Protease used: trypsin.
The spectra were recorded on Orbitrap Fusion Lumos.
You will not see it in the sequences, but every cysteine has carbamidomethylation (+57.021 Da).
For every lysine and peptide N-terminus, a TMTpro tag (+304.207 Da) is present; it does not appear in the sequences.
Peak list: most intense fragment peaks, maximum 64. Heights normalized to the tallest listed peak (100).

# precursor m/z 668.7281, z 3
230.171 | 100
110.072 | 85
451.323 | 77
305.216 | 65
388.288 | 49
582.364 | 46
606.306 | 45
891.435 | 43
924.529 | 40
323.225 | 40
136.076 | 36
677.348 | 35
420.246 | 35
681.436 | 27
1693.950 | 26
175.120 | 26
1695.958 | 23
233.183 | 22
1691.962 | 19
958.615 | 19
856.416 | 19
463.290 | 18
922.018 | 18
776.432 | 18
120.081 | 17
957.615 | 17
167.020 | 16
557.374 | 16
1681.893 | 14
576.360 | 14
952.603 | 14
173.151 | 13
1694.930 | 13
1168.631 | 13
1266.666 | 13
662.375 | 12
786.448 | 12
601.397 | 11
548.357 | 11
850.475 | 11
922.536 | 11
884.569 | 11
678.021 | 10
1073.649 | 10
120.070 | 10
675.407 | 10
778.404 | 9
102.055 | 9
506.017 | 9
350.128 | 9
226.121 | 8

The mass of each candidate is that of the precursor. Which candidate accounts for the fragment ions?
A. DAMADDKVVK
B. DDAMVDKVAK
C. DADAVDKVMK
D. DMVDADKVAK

C = DADAVDKVMK. Ion types: b and y; matched: 2 for A, 3 for B, 9 for C and 2 for D.

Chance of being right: 99%
Marked peaks:
305.216 intact tag
420.246 b1
451.323 y1
463.290 a2
557.374 y4(2+)
582.364 y2
606.306 b3
662.375 b7(2+)
677.348 b4
681.436 y3
891.435 b6